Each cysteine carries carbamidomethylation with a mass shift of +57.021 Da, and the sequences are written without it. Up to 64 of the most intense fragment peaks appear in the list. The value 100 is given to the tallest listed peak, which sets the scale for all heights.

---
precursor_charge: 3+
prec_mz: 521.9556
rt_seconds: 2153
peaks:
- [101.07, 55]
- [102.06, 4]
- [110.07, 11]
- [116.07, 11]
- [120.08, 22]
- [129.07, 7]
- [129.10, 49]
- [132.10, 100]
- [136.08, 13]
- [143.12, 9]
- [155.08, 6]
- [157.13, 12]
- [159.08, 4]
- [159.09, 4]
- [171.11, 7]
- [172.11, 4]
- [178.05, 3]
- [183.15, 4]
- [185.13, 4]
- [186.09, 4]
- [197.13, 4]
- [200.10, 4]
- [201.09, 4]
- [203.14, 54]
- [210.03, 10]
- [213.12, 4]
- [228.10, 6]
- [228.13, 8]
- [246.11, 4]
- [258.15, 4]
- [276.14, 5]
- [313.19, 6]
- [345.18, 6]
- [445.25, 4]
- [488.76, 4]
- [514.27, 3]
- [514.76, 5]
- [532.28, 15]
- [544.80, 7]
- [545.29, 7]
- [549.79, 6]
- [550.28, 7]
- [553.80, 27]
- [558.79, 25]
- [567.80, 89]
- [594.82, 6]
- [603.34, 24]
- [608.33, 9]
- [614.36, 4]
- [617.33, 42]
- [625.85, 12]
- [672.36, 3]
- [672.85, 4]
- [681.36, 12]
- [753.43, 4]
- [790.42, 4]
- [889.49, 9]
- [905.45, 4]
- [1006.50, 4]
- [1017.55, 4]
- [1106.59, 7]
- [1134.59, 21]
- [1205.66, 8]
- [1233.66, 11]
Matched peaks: 132.10 = y1 +L | 203.14 = y2 +A | 1106.59 = y10 | 553.80 = y10^2 | 345.18 = b3 +KTD | 614.36 = b5 +LR | 889.49 = b7 +FQ | 445.25 = b7^2 | 488.76 = b8^2 +S | 532.28 = b9^2 +S | 1134.59 = b10 +A | 567.80 = b10^2 | 1233.66 = b11 +V | 617.33 = b11^2 | 681.36 = b12^2 +Q | 185.13 = y2-H2O | 313.19 = y3-H2O | 544.80 = y10-H2O^2 | 545.29 = y10-NH3^2 | 213.12 = b2-NH3 | 558.79 = b10-H2O^2 | 608.33 = b11-H2O^2 | 672.36 = b12-H2O^2 | 672.85 = b12-NH3^2 | 1205.66 = a11 | 143.12 = int AV-CO | 159.08 = int SA | 171.11 = int AV | 172.11 = int QA-CO | 200.10 = int QA | 228.10 = int SSA-H2O | 228.13 = int VQ | 246.11 = int SSA | 258.15 = int SAV | 276.14 = int FQ | 101.07 = immonium Q | 120.08 = immonium F
Assignment: KTDLRFQSSAVQAL 99%
Mods: none; Chemical formula: C68H114N20O22; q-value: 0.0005; Neutral mass: 1562.845 Da; Cleavage: one end was not made by the enzyme

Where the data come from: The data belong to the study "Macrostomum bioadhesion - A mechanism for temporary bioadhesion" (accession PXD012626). Source organism: Macrostomum lignano. The sample: strain: DV1; material: tail tissue; extract: deglycosylated. Enzyme: Lys-N. MS/MS on Q Exactive, fragmentation by HCD.